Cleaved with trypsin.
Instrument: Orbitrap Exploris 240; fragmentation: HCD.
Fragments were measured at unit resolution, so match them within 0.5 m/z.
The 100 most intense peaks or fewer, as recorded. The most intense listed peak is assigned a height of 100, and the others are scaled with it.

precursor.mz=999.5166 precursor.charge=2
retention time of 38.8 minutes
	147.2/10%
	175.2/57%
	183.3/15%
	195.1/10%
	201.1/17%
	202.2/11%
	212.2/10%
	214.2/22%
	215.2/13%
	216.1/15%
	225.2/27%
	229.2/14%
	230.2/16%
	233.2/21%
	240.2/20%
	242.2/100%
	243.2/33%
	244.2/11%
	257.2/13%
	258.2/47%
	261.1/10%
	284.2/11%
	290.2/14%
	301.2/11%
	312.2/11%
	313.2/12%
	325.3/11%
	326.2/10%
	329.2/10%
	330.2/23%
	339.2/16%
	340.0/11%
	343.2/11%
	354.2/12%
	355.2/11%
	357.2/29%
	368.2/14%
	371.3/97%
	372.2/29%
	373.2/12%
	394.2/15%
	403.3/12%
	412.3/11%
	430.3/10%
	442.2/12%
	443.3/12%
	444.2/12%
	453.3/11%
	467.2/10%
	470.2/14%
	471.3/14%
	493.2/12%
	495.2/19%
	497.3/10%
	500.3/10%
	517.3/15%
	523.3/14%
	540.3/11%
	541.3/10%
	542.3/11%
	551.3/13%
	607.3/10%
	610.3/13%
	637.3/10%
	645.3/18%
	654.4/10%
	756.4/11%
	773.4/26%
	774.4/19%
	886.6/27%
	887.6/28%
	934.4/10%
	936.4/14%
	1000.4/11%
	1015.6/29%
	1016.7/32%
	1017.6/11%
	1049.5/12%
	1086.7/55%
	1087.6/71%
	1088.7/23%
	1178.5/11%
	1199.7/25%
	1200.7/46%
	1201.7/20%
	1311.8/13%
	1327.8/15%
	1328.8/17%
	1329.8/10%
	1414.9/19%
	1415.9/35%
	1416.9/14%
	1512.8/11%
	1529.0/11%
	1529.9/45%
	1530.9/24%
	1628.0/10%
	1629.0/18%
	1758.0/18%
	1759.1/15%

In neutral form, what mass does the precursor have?
1997.019 Da, the result of (m/z minus 1.00728) times 2.

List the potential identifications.
IQEVNSQIAELQQNLDR [99%]

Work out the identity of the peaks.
[(175.2, "y1"), (290.2, "y2"), (403.3, "y3"), (517.3, "y4"), (645.3, "y5"), (773.4, "y6"), (886.6, "y7"), (1015.6, "y8"), (1086.7, "y9"), (1199.7, "y10"), (1327.8, "y11"), (1414.9, "y12"), (1628.0, "y14"), (242.2, "b2"), (371.3, "b3"), (470.2, "b4"), (500.3, "y4-NH3"), (225.2, "b2-NH3"), (354.2, "b3-NH3"), (453.3, "b4-NH3"), (654.4, "b6-NH3"), (214.2, "a2"), (343.2, "a3"), (442.2, "a4"), (372.2, "b3 13C")]

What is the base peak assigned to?
m/z 242.2 is b2: the first 2 residues (IQ), charge 1+.

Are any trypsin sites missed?
No missed sites.

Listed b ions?
b2, b3 and b4.